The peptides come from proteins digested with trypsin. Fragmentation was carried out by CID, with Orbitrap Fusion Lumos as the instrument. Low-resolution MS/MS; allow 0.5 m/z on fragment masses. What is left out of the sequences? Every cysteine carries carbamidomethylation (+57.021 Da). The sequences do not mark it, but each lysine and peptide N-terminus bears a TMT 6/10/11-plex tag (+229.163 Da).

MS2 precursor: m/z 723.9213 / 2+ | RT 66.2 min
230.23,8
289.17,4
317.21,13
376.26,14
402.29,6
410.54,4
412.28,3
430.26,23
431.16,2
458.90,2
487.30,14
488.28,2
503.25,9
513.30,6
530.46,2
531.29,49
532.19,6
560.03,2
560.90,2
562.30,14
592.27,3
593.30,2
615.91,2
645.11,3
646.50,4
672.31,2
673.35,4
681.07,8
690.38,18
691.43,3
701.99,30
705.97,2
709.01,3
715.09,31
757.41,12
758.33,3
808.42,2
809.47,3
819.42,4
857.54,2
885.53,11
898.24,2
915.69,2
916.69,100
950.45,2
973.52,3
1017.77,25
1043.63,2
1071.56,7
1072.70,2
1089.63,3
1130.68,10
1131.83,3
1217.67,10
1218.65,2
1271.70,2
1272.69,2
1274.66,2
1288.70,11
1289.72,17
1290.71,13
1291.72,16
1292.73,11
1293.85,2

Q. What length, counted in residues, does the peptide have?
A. The peptide has 8 residues.

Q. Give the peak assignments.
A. a1 289.17; b1 317.21; y1 376.26; a2 402.29; b2-18 412.28; b2 430.26; b2 13C 431.16; y5^2 458.90; a3 503.25; b3-18 513.30; b3 531.29; b3 13C 532.19; y2 562.30; y3-18 672.31; y3-17 673.35; y3 690.38; y3 13C 691.43; p-18^2 715.09; b5 757.41; b5 13C 758.33; y4 819.42; b6 885.53; y5 916.69; a7 1043.63; b7 1071.56; b7 13C 1072.70; y7 1130.68; y7 13C 1131.83

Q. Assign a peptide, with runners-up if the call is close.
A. SLTPEQWK
Match confidence: firm
Next best: -

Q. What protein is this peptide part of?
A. Immunoglobulin lambda-1 light chain (P0DOX8), residues 183 to 190; it is shared, with other genes numbering 6.

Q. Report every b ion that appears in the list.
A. b1, b2, b3, b5, b6 and b7.